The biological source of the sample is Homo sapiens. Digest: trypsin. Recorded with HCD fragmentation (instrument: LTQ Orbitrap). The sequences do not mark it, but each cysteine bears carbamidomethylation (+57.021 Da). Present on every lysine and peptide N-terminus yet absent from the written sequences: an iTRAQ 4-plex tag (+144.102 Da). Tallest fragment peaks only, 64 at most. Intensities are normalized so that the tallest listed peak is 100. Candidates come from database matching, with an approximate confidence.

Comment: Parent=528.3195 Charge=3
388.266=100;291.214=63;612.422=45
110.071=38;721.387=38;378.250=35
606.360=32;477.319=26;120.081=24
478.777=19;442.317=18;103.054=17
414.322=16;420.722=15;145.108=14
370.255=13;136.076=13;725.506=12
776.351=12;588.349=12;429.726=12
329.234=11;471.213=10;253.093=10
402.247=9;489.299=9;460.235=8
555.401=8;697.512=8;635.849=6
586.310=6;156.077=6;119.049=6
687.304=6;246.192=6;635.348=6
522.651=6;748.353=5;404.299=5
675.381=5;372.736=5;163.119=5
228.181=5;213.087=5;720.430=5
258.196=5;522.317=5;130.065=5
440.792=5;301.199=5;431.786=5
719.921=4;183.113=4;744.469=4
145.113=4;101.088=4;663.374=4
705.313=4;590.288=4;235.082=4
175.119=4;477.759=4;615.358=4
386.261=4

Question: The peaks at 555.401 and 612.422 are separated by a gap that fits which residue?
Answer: Difference 57.021, in line with glycine (G) (residue mass 57.021).

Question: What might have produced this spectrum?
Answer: LAILGIHN(deam)EVSK [99%]

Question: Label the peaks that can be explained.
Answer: 291.214 [y1] | 378.250 [y2] | 477.319 [y3] | 606.360 [y4] | 721.387 [y5] | 429.726 [y6^2+] | 663.374 [y11^2+] | 258.196 [b1] | 329.234 [b2] | 442.317 [b3] | 555.401 [b4] | 612.422 [b5] | 725.506 [b6] | 431.786 [b7^2+] | 489.299 [b8^2+] | 588.349 [y4-18] | 420.722 [y6-18^2+] | 477.759 [y7-17^2+] | 414.322 [a3] | 697.512 [a6] | 522.317 [prec-18^3+] | 522.651 [prec-17^3+] | 253.093 [internal HN(deam)] | 110.071 [imm H]

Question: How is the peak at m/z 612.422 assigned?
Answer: The ion observed at m/z 612.422 is b5. It represents the first 5 residues (LAILG), charge 1+.

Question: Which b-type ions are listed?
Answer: b1, b2, b3, b4, b5, b6, b7 and b8.

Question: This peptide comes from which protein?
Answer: Alpha-actinin-1 (ACTN1, P12814), residues 566 to 577.